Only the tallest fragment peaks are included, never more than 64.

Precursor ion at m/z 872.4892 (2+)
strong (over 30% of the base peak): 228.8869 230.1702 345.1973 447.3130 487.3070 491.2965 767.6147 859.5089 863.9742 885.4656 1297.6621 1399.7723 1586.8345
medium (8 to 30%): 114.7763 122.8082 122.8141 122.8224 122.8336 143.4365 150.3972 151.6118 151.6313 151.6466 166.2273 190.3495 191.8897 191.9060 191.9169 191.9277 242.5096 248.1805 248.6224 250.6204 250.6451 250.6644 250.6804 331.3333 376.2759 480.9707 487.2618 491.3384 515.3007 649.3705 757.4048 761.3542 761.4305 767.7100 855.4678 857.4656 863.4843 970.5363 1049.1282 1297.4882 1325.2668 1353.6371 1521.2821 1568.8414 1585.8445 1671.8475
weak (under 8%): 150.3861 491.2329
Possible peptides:
1. (tmt)-N(deam)GLNQQPISDAK(tmt) (prob. 0.99)
Modifications: a TMT 6/10/11-plex tag on the N-terminus, deamidation on N1 and a TMT 6/10/11-plex tag on K12; Chemical formula: C69[13C]8H128N18[15N]2O25; Calculated mass: 1742.9569 Da; Precursor mass error: +4.0 ppm; Precursor neutral mass: 1742.964 Da; Order not fixed by the main ion series: G2-L3, N4-Q5, P7-I8, S9-D10
Assignments: [(376.2759, "y1"), (447.3130, "y2"), (649.3705, "y4"), (859.5089, "y6"), (1399.7723, "y11"), (345.1973, "b1"), (515.3007, "b3"), (757.4048, "b5"), (885.4656, "b6"), (1297.6621, "b10"), (970.5363, "y7-NH3"), (487.3070, "a3"), (857.4656, "a6"), (863.4843, "precursor-H2O(2+)"), (863.9742, "precursor-NH3(2+)"), (230.1702, "tag ion")]

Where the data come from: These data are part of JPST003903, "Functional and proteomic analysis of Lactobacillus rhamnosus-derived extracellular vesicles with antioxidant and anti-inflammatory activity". Sampled organism(s): Lacticaseibacillus rhamnosus. Sample conditions: strain: BS-Pro-8 (KCTC 15876BP); material: bacterial vesicles (extracellular vesicles and cell-derived vesicles, pooled); method: TMT 6-plex, nano-LC C18, Orbitrap Exploris 480; tmt channels: extracellular vesicles and cell-derived vesicles. The proteins underwent trypsin digestion. Method used for fragmentation: HCD.